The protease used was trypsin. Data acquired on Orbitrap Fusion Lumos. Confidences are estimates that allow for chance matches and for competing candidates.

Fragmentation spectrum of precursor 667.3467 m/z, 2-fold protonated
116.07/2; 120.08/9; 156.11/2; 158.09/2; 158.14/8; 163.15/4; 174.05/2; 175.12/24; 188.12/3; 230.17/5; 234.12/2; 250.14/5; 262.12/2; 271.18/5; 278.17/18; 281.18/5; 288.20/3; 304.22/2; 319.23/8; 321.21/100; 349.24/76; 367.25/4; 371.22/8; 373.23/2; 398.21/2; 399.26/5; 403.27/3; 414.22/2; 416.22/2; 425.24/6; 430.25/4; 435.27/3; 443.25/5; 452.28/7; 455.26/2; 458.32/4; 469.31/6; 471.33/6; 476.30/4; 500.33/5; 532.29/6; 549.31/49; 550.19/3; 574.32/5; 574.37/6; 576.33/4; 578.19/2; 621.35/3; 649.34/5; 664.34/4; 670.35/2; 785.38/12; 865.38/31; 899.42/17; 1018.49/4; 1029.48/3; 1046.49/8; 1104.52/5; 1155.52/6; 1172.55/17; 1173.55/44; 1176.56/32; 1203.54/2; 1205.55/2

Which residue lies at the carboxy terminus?
Arginine (R).

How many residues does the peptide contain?
7 amino acid residues.

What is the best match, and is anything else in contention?
(+304.21)-FW(+31.99)DNFLR
Probability: 90%
Other contenders: none close

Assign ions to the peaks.
- y4, 549.31
- y6-NH3, 865.38
- y1, 175.12
- b4, 899.42
- b3, 785.38
- imm F, 120.08
- b5, 1046.49
- b1, 452.28
- y4-NH3, 532.29
- y2-NH3, 271.18
- a5, 1018.49
- y5, 664.34
- y3, 435.27
- y2, 288.20
- y1-NH3, 158.09
- b2, 670.35

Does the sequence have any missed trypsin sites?
No missed sites.

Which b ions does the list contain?
b1, b2, b3, b4 and b5.

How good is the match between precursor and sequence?
Theoretical m/z = 667.3466, thus error = +0.1 ppm.

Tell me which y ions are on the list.
y1, y2, y3, y4 and y5.